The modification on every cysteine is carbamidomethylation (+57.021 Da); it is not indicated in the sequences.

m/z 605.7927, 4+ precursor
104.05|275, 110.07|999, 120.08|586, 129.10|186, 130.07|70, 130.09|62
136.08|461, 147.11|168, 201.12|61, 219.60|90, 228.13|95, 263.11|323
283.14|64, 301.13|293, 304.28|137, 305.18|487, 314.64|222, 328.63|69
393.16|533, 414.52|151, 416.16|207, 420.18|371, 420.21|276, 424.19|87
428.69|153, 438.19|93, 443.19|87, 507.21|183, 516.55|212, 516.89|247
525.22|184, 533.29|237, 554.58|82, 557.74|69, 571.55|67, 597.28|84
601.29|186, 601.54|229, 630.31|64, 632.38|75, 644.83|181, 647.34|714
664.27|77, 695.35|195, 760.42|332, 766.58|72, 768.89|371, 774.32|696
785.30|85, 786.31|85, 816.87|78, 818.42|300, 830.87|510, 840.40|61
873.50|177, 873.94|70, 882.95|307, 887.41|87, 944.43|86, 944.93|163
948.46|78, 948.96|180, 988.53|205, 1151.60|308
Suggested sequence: HYHSMEVFTHYDLLNLN(deam)GTK [confident, 99%]
Formula: C109H158N28O33S | Monoisotopic mass: 2419.1267 Da | Cleavages seen: 17 of 19 | Observed mass: 2419.142 Da | Order not shown by the fragments: H1-Y2, G18-T19
Identified fragments: 110.07 -> imm(H) | 647.34 -> y6 | 774.32 -> b12^2+ | 120.08 -> imm(F) | 393.16 -> b6^2+ | 830.87 -> b13^2+ | 305.18 -> y3 | 136.08 -> imm(Y) | 768.89 -> y13^2+ | 420.18 -> b3-18 | 760.42 -> y7 | 263.11 -> b4^2+ | 1151.60 -> y10 | 882.95 -> y15^2+ | 818.42 -> y14^2+ | 301.13 -> b2 | 420.21 -> y4 | 104.05 -> imm(M) | 516.89 -> b12^3+ 13C | 533.29 -> y5 | 601.54 -> precursor-17^4+ | 516.55 -> b12^3+ | 416.16 -> int. HYD | 988.53 -> y9 | 695.35 -> y12^2+ | 601.29 -> precursor-18^4+ | 129.10 -> y1-18 | 525.22 -> b4 | 507.21 -> b4-18 | 644.83 -> y11^2+ | 873.50 -> y8 | 147.11 -> y1 | 944.93 -> b15^2+ 13C | 228.13 -> int. LN | 438.19 -> b3 | 219.60 -> b3^2+ | 887.41 -> b14^2+ | 944.43 -> b15^2+ | 786.31 -> b6 13C | 785.30 -> b6 | 948.46 -> y16^2+ | 873.94 -> y15-18^2+ | 557.74 -> b9-18^2+ | 328.63 -> b5^2+ | 630.31 -> y6-17 | 130.09 -> y1-17

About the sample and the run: Species: Homo sapiens. Experimental condition: strain: U2OS; material: cells; method: Q Exactive HF; fraction: F4. The digestion used trypsin. Tandem mass spectra were obtained by HCD.